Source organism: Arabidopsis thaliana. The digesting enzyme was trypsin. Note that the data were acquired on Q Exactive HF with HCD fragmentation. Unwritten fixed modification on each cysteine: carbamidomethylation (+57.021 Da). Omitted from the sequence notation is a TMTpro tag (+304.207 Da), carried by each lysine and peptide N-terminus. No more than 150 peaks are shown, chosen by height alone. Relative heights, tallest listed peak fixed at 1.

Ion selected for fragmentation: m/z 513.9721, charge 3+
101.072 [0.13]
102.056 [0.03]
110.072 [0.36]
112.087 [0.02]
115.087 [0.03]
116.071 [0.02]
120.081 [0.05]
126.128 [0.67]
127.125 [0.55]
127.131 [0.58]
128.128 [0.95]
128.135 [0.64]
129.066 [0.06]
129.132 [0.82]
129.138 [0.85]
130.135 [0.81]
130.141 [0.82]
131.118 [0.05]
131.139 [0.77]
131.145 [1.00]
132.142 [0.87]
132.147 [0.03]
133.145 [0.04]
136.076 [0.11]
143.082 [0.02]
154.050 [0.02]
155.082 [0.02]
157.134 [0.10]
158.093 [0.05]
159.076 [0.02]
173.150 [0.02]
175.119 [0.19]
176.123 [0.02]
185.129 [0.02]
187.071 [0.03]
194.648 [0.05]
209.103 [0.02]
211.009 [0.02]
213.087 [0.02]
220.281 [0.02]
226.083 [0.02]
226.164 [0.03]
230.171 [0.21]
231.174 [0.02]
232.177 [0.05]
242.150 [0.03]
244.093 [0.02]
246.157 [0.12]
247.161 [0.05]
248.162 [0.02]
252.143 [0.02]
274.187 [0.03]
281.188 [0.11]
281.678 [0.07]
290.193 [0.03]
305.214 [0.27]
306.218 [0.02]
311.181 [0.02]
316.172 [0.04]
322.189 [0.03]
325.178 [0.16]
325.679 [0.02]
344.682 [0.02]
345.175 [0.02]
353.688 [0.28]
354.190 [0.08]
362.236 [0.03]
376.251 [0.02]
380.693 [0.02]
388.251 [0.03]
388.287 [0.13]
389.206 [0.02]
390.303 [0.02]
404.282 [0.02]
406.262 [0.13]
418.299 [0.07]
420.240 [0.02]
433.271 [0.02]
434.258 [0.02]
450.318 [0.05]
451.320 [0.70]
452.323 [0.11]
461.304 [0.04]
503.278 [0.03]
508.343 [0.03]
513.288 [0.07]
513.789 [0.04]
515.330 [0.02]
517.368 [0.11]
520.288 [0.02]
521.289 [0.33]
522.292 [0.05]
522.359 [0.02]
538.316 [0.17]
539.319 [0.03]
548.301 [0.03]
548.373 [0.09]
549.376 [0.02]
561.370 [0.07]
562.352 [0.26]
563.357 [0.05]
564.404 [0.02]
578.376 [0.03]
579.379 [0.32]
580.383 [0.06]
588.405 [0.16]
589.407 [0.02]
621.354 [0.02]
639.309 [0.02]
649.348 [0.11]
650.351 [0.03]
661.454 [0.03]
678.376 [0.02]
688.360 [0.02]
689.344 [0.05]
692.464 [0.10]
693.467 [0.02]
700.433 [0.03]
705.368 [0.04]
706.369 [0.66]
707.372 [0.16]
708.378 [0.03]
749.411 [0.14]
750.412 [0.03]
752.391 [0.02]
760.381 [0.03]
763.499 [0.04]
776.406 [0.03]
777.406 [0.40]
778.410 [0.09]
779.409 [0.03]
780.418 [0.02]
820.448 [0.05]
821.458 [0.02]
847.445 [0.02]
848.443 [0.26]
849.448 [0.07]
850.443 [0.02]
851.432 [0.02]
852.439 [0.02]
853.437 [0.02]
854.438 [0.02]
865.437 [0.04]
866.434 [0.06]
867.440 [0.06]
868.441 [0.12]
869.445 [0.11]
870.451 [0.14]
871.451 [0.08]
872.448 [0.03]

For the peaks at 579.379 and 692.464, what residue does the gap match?
Measured gap 113.085 versus residue mass 113.084: a match to leucine or isoleucine (L/I).

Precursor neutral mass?
1538.894 Da, calculated as (m/z − 1.00728) × 3.

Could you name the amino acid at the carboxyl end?
Lysine, i.e. K.

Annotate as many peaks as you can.
131.145 (reporter), 128.128 (reporter), 132.142 (reporter), 129.138 (reporter), 129.132 (reporter), 130.141 (reporter), 130.135 (reporter), 131.139 (reporter), 451.320 (y1), 126.128 (reporter), 706.369 (b4), 128.135 (reporter), 127.131 (reporter), 127.125 (reporter), 777.406 (b5), 521.289 (b2), 579.379 (y2), 305.214 (cleaved tag), 562.352 (y2-17), 848.443 (b6), 707.372 (b4 isotope), 749.411 (a5), 101.072 (immonium Q), 406.262 (b1), 452.323 (y1 isotope), 649.348 (b3), 157.134 (internal-AL-28), 692.464 (y3), 778.410 (b5 isotope), 849.448 (b6 isotope), 281.678 (y2-17^2), 561.370 (y2-18), 580.383 (y2 isotope), 129.066 (internal-GA), 820.448 (a6), 522.292 (b2 isotope), 563.357 (y2-17 isotope), 689.344 (b4-17), 763.499 (y4), 133.145 (reporter), 242.150 (internal-LQ), 503.278 (b2-18), 226.164 (y1^2), 132.147 (reporter), 708.378 (b4 2nd isotope), 779.409 (b5 2nd isotope), 760.381 (b5-17), 115.087 (internal-AA-28), 750.412 (a5 isotope), 650.351 (b3 isotope), 290.193 (y2^2), 678.376 (a4), 621.354 (a3), 688.360 (b4-18), 244.093 (internal-DQ), 306.218 (cleaved tag isotope), 693.467 (y3 isotope), 143.082 (internal-AA), 185.129 (internal-AL), 780.418 (b5 3rd isotope), 821.458 (a6 isotope)

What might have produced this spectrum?
1) TDQGAALQK: very high

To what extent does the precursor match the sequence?
Calculated m/z 513.9711 implies an error of +2.0 ppm.

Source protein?
Phenylalanine ammonia-lyase 3 (PAL3, P45725), residues 108 to 116; the same sequence is also encoded elsewhere (other genes: 2).